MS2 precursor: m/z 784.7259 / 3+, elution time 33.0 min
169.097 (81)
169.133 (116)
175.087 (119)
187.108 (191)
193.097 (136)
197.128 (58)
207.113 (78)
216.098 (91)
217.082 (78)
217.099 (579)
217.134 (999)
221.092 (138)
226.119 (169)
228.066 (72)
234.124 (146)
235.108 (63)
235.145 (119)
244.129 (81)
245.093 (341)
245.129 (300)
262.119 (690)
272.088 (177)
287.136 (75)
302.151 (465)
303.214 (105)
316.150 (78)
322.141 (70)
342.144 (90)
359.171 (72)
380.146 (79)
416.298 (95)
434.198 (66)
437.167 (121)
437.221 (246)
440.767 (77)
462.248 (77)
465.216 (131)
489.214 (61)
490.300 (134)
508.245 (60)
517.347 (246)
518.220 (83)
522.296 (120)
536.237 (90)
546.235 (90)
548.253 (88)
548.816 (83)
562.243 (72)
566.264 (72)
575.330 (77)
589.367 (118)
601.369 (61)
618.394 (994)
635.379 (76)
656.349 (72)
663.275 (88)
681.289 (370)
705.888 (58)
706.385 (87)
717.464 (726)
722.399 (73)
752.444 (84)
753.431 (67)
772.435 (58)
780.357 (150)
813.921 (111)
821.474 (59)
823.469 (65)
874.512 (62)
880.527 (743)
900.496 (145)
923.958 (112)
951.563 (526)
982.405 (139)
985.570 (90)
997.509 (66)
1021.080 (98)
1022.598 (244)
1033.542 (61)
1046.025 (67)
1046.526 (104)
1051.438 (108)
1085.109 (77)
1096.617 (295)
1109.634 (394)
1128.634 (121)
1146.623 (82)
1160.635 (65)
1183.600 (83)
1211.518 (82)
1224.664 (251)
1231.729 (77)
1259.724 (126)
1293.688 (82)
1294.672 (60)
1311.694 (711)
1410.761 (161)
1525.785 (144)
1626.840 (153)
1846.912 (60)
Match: FNPFGYTDVSDSAAYVTTLRK, probability 99%
Modifications: none
Error: +5.3 ppm
Backbone bonds with an ion: 17 of 20
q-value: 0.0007
Matched peaks:
ion	m/z
y2 +RK	303.21
y3 +L	416.30
y4 +T	517.35
y5 +T	618.39
y6 +V	717.46
y7 +Y	880.53
y7++	440.77
y8 +A	951.56
y9 +A	1022.60
y10 +S	1109.63
y11 +D	1224.66
y12 +S	1311.69
y12++	656.35
y13 +V	1410.76
y13++	705.89
y14 +D	1525.79
y15 +T	1626.84
y15++	813.92
y17 +GY	1846.91
y17++	923.96
y19++ +PF	1046.03
b2 +FN	262.12
b3 +P	359.17
y5-NH3	601.37
y12-H2O	1293.69
y12-NH3	1294.67
b2-NH3	245.09
b3-NH3	342.14
b4-NH3	489.21
b5-NH3	546.24
a2	234.12
internal-VS-H2O	169.10
internal-VS	187.11
internal-GY-CO	193.10
internal-AY-CO	207.11
internal-TD	217.08
internal-PF-CO	217.13
internal-GY	221.09
internal-AY	235.11
internal-PF	245.13
internal-PFG	302.15
internal-TDV	316.15
internal-GYT	322.14
internal-YTD	380.15
internal-GYTD	437.17
internal-PFGY	465.22
internal-PFGYT	566.26
internal-PFGYTD	681.29
y13++ 13C	706.39
y19++ 13C	1046.53

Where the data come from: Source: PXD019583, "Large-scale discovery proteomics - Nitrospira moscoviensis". The origin of the sample is Nitrospira moscoviensis. The sample: strain: M-1; genome: NZ_CP011801.1; material: cells; medium: NOB mineral salts medium with nitrite; setting: membrane bioreactor, steady state; extract: membrane protein fraction (DDM solubilised). Enzyme used for proteolysis: trypsin. The instrument used was Q Exactive.